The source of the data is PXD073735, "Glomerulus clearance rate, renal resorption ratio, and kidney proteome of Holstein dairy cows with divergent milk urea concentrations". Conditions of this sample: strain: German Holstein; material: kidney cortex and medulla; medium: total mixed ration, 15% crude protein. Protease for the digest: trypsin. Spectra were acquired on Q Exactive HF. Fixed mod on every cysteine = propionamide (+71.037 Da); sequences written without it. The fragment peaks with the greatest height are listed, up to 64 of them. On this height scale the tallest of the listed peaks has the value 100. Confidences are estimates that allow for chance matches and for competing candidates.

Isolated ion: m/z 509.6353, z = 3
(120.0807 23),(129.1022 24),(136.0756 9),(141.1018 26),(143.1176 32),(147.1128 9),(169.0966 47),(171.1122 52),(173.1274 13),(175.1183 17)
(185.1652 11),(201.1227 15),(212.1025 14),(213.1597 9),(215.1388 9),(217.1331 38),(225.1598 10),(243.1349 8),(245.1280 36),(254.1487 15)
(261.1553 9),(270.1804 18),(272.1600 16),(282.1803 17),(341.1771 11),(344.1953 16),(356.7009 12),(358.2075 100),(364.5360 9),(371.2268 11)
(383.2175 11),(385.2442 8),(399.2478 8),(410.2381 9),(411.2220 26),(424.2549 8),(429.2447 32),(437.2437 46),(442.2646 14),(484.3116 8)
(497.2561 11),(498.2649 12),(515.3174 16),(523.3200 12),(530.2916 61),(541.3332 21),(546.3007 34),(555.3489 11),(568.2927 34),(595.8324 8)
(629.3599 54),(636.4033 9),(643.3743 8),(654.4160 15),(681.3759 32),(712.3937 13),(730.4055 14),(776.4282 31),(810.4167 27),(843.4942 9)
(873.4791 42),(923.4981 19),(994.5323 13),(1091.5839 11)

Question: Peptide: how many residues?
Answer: Residues: 15.

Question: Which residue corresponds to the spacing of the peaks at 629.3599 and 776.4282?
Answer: It works out to 147.0683, which fits phenylalanine (F) (residue mass 147.0684).

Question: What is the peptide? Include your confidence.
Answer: VAVLTGLPFVTAPNK (confident)

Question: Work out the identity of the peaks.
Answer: 358.2075 y(3), 530.2916 y(5), 629.3599 y(6), 171.1122 b(2), 169.0966 int(AP), 437.2437 y(8)++, 873.4791 y(8), 217.1331 int(PF-CO), 245.1280 int(PF), 143.1176 a(2), 429.2447 y(4), 776.4282 y(7), 141.1018 int(AP-CO), 129.1022 y(1)-H2O, 120.0807 immonium F, 541.3332 b(6), 270.1804 b(3), 344.1953 int(PFV), 272.1600 int(LTG), 254.1487 int(LTG-H2O), 654.4160 b(7), 201.1227 int(VT), 212.1025 int(PN), 173.1274 int(VT-CO), 523.3200 b(6)-H2O, 371.2268 int(VLTG), 341.1771 y(3)-NH3, 185.1652 int(VL-CO), 636.4033 b(7)-H2O, 261.1553 y(2), 147.1128 y(1), 215.1388 int(LT), 213.1597 int(VL), 484.3116 b(5), 385.2442 int(AVLT)
Further peaks fit a co-eluting peptide: KISSVQSIVPALEIANAHR [z=4] - 175.1183 y(1), 497.2561 y(4), 515.3174 b(5), 568.2927 y(5), 643.3743 b(6), 681.3759 y(6), 730.4055 b(7), 810.4167 y(7), 843.4942 b(8), 923.4981 y(8)